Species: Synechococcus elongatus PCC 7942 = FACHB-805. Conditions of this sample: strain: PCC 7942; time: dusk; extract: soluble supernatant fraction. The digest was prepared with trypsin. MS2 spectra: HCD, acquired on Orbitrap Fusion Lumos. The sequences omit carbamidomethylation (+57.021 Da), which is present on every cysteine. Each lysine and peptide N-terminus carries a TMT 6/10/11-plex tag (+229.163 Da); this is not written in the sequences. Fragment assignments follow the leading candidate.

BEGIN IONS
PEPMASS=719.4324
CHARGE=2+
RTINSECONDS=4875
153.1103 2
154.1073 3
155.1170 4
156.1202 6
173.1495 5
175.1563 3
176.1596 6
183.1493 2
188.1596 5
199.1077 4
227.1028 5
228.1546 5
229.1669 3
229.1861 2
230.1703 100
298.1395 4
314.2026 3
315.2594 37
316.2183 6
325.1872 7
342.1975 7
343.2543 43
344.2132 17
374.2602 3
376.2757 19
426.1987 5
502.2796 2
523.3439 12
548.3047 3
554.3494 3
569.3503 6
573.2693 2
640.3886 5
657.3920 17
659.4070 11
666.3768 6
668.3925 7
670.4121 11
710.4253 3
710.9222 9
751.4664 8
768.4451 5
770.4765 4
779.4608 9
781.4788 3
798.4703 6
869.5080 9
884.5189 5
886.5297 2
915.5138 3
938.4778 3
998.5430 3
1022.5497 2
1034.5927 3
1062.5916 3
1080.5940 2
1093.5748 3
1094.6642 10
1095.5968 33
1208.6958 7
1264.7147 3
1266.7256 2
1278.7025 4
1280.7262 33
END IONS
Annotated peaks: y1+ at 376.2757 | y2+ at 523.3439 | y3+ at 670.4121 | y4+ at 798.4703 | y5+ at 869.5080 | y6+ at 998.5430 | y7+ at 1095.5968 | y7++ at 548.3047 | b1+ at 343.2543 | b3+ at 569.3503 | b4+ at 640.3886 | b5+ at 768.4451 | b6+ at 915.5138 | b7+ at 1062.5916 | a1+ at 315.2594 | a7+ at 1034.5927 | precursor-H2O++ at 710.4253 | precursor-NH3++ at 710.9222 | int(PEA) at 298.1395 | int(PEAQ) at 426.1987 | int(PEAQF) at 573.2693 | tag ion at 230.1703
Candidate: LPEAQFFK
Reliability: very likely, 90%
Mods: only the fixed ones; Monoisotopic mass: 1436.8433 Da; Explained intensity: 57%; Backbone bonds with an ion: 7 of 7; Source protein: Orotidine 5'-phosphate decarboxylase (pyrF, Q31K20); Residues: 29-36